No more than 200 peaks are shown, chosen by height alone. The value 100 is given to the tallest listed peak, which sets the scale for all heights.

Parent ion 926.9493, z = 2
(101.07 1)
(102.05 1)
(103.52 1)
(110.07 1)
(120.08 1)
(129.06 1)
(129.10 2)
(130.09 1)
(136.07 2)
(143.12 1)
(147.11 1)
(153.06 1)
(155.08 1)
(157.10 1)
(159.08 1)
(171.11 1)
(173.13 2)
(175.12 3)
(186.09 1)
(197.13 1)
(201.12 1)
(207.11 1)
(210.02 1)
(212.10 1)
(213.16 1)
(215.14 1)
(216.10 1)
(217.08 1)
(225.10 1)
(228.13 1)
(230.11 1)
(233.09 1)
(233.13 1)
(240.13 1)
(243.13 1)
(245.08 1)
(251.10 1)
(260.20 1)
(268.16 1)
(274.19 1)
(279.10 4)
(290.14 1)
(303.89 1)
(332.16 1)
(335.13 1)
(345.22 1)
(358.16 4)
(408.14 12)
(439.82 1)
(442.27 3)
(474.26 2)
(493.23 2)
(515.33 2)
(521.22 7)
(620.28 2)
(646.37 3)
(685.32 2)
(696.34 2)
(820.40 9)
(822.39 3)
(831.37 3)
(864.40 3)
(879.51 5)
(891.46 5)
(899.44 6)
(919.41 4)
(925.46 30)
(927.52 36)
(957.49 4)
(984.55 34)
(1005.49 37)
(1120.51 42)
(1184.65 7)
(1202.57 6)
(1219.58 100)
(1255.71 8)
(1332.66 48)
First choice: YDELIVDNAC(pam)MQLVR
Confidence: moderate, 75%
Precursor neutral mass: 1851.884 Da
Explained peaks: 175.12 is y1; 274.19 is y2; 515.33 is y4; 646.37 is y5; 820.40 is y6; 891.46 is y7; 1005.49 is y8; 1120.51 is y9; 1219.58 is y10; 1332.66 is y11; 279.10 is b2; 408.14 is b3; 521.22 is b4; 1202.57 is y10-NH3; 251.10 is a2; 186.09 is int. NA; 213.16 is int. IV; 215.14 is int. EL-CO; 217.08 is int. DE-CO; 243.13 is int. EL; 245.08 is int. DE; 358.16 is int. DEL; 101.07 is immonium Q; 102.05 is immonium E; 136.07 is immonium Y

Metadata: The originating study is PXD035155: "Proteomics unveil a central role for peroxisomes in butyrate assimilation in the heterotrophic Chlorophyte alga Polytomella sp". The sample was sourced from Polytomella sp. SAG 198.80. Recorded for this sample: strain: SAG 198.80; material: cells; medium: HAP medium with acetate (1 gC/L); time: exponential growth phase. Protease: trypsin. Source instrument: Q Exactive HF.